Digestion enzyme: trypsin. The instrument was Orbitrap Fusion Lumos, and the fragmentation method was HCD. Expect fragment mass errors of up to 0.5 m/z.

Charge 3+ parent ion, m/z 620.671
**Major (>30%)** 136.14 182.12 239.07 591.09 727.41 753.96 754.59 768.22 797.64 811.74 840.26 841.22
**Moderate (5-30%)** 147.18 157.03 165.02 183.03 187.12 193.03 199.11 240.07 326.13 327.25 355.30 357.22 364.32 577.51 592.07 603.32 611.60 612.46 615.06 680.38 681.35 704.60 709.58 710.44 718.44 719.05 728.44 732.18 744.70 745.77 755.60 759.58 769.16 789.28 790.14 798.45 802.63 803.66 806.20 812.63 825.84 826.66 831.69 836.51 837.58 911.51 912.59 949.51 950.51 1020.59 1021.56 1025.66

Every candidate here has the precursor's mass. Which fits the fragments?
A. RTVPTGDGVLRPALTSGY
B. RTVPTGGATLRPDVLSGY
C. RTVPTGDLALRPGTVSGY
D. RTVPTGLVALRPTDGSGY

C, sequence RTVPTGDLALRPGTVSGY. Matched b and y ions stand at 11 for A, 9 for B, 17 for C and 8 for D.

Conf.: almost certain
Ions assigned: 182.12 [y1] | 239.07 [y2] | 326.13 [y3] | 680.38 [y7] | 836.51 [y8] | 949.51 [y9] | 1020.59 [y10] | 357.22 [b3] | 727.41 [b7] | 364.32 [b7^2+] | 911.51 [b9] | 591.09 [b11^2+] | 718.44 [b14^2+] | 768.22 [b15^2+] | 811.74 [b16^2+] | 840.26 [b17^2+] | 709.58 [b14-H2O^2+] | 136.14 [imm. Y] | 681.35 [y7 13C] | 728.44 [b7 13C] | 912.59 [b9 13C] | 950.51 [y9 13C] | 1021.56 [y10 13C]